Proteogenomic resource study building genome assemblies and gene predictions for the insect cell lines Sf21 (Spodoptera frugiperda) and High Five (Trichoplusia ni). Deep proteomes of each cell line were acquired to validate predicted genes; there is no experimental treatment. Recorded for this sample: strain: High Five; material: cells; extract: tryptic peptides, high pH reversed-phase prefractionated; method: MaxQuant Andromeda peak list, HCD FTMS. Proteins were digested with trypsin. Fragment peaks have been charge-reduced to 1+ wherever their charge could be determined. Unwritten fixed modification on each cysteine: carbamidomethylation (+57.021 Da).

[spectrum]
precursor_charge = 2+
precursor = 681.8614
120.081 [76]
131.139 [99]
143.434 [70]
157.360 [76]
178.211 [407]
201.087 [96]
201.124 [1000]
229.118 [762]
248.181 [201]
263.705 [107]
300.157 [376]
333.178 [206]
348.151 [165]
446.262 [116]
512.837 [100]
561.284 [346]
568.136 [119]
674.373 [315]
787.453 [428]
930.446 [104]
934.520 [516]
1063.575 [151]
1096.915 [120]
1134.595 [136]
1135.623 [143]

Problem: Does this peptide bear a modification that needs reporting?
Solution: No modification to report.

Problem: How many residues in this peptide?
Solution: 12 residues in total.

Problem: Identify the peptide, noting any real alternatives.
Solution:
1. DLAEFIIDIADK, 99%

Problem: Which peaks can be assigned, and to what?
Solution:
* 120.081 = Imm-F
* 201.087 = int. AE
* 201.124 = a2
* 229.118 = b2
* 300.157 = b3
* 333.178 = y3
* 446.262 = y4
* 561.284 = y5
* 674.373 = y6
* 787.453 = y7
* 934.520 = y8
* 1063.575 = y9
* 1134.595 = y10

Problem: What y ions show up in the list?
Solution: y3, y4, y5, y6, y7, y8, y9 and y10.

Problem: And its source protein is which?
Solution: SFRICE_000837 (SFRICE_000837, A0A2H1VKX4, Spodoptera frugiperda), residues 30 to 41 (other genes whose proteins hold it: 2).

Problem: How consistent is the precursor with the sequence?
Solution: Using the theoretical m/z of 681.8612, one obtains an error of +0.3 ppm.

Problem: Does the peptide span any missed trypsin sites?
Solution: There are none.